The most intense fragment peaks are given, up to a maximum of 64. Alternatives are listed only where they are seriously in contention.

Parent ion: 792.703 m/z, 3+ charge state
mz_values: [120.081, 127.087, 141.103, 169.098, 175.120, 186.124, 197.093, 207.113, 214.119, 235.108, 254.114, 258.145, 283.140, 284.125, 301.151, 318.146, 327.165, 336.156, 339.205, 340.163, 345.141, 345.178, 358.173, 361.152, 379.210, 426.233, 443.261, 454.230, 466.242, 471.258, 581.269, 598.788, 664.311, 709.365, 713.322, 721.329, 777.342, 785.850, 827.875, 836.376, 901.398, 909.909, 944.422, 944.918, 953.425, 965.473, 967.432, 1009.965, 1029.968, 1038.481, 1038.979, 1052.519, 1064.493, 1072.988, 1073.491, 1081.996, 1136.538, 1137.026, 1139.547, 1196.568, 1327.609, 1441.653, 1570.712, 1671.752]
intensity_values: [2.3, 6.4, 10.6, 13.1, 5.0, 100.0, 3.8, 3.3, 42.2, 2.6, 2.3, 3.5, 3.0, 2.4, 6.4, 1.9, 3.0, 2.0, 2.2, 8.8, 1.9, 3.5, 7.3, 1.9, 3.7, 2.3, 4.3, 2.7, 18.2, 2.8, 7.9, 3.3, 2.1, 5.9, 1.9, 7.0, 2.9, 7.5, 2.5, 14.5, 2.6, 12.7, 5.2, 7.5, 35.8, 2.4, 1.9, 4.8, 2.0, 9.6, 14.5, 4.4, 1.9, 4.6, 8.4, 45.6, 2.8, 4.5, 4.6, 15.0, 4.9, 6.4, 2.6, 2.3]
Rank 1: NVSGISFTENMGSSQQKN[Deamidated]SGFR [near certain]
PTMs: deamidation on N18
Share of listed intensity explained: 88%
Bond coverage: 17 of 21
Protein match: E3 SUMO-protein ligase RanBP2 (RANBP2, P49792)
Residues: 1105-1126
Observed mass: 2375.087 Da
Order taken from the database: N1-V2, S14-Q16, G20-F21
Labelled peaks: {"Imm-F": 120.081, "y1": 175.120, "a2": 186.124, "b2-NH3": 197.093, "internal SF-CO": 207.113, "b2": 214.119, "internal SF": 235.108, "internal SGI": 258.145, "b3-H2O": 283.140, "b3-NH3": 284.125, "b3": 301.151, "internal SFT-H2O": 318.146, "internal SFT": 336.156, "b4-H2O": 340.163, "internal TEN": 345.141, "internal SGIS": 345.178, "b4": 358.173, "y3": 379.210, "a5": 443.261, "b5-NH3": 454.230, "y4": 466.242, "b5": 471.258, "y5": 581.269, "y11++": 598.788, "y12++": 664.311, "y6": 709.365, "y13++": 721.329, "y14-NH3++": 777.342, "y14++": 785.850, "y15++": 836.376, "y16-NH3++": 901.398, "y16++": 909.909, "y17-H2O++": 944.422, "y17-NH3++": 944.918, "y17++": 953.425, "y18++": 1009.965, "y19-NH3++": 1029.968, "y19++": 1038.481, "y19++ isotope": 1038.979, "y9": 1052.519, "y20-H2O++": 1072.988, "y20-NH3++": 1073.491, "y20++": 1081.996, "y10": 1139.547, "y11": 1196.568, "y12": 1327.609, "y13": 1441.653, "y15": 1671.752}

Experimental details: Sample source (organism): Homo sapiens. Digestion of the proteins employed trypsin. MS/MS fragmentation: HCD.